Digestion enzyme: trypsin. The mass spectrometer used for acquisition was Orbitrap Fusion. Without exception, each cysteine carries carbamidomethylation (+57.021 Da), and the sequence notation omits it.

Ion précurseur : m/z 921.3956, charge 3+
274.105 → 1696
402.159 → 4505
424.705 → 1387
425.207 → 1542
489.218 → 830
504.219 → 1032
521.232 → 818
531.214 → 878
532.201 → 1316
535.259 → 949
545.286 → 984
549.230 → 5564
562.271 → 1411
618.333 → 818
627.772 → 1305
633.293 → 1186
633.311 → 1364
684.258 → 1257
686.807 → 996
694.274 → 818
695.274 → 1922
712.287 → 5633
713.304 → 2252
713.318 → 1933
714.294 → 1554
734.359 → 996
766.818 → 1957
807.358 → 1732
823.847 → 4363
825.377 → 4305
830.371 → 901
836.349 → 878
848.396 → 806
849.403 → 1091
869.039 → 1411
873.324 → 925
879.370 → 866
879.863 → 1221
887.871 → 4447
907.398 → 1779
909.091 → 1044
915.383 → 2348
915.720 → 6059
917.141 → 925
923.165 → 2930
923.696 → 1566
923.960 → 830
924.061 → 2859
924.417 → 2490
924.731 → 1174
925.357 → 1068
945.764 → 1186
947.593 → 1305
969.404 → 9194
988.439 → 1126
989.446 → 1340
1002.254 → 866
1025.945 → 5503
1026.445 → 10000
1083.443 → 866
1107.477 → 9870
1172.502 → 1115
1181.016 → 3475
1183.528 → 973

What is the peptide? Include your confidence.
TGDQFYLYQNYDYNEGGTAHYSR
Estimated confidence: high, 99%

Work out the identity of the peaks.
{"274.11": "b3", "402.16": "b4", "424.71": "y8²⁺", "425.21": "y3", "489.22": "y9²⁺", "521.23": "a5", "531.21": "b5-H2O", "532.20": "b5-NH3", "549.23": "b5", "562.27": "y4", "627.77": "y11²⁺", "633.31": "y5", "694.27": "b6-H2O", "695.27": "b6-NH3", "712.29": "b6", "734.36": "y6", "766.82": "y13²⁺", "807.36": "b7-H2O", "823.85": "y14²⁺", "825.38": "b7", "848.40": "y8", "879.37": "y15-NH3²⁺", "887.87": "y15²⁺", "915.38": "precursor-H2O³⁺", "915.72": "precursor-NH3³⁺", "969.40": "y16²⁺", "988.44": "b8", "989.45": "b8 isotope", "1025.95": "y17²⁺", "1026.45": "y17²⁺ isotope", "1107.48": "y18²⁺", "1172.50": "y19-NH3²⁺", "1181.02": "y19²⁺"}

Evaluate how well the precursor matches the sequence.
The deviation from the calculated m/z of 921.3966 is -1.1 ppm.